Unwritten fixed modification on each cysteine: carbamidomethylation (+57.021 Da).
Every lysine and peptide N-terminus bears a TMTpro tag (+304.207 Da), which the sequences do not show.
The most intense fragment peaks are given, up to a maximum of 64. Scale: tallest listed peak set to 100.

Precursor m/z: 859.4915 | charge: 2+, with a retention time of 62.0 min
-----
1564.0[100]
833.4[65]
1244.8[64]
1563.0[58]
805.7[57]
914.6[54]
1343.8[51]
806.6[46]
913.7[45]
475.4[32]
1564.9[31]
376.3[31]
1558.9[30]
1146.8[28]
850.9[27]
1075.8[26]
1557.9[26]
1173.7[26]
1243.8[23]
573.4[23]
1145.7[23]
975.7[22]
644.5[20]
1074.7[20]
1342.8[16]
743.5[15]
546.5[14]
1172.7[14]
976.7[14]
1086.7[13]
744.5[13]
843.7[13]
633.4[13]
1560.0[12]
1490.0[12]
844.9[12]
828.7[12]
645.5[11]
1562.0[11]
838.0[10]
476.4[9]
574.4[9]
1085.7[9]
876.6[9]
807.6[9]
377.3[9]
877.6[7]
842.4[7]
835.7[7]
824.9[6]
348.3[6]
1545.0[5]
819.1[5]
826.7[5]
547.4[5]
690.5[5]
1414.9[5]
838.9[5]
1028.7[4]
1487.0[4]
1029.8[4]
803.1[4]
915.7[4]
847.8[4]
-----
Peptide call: AVASGDAVVAPSLTR
Assignment confidence: near certain
Mods: only the fixed ones; Formula: C68[13C]7H129N19[15N]2O24; Calculated monoisotopic mass: 1716.9695 Da; Precursor mass error: -0.6 ppm; Explained intensity: 35%; Backbone bonds with an ion: 11 of 14; Measured neutral mass: 1716.968 Da
Interpreted peaks: 348.3: a1; 376.3: b1; 377.3: b1 isotope; 475.4: b2; 476.4: y4; 546.5: b3; 547.4: b3 isotope; 573.4: y5; 574.4: y5 isotope; 633.4: b4; 644.5: y6; 690.5: b5; 743.5: y7; 805.7: b6; 876.6: b7; 913.7: y9; 975.7: b8; 976.7: b8 isotope; 1028.7: y10; 1074.7: b9; 1085.7: y11; 1145.7: b10; 1172.7: y12; 1243.8: y13; 1342.8: y14; 1414.9: a13

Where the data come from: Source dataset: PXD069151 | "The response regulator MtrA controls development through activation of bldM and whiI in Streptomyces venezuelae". The sample was taken from Streptomyces venezuelae. Recorded for this sample: strain: NRRL B-65442; material: mycelium from agar colonies; time: 5 days; mixed channels: wild type and mtrA deletion, each on MYM agar and R2YE agar; genome: NZ_CP018074.1. For digestion, trypsin was used. Peptides were fragmented with CID and the spectra were recorded on Orbitrap Eclipse. Low-resolution MS/MS; allow 0.5 m/z on fragment masses.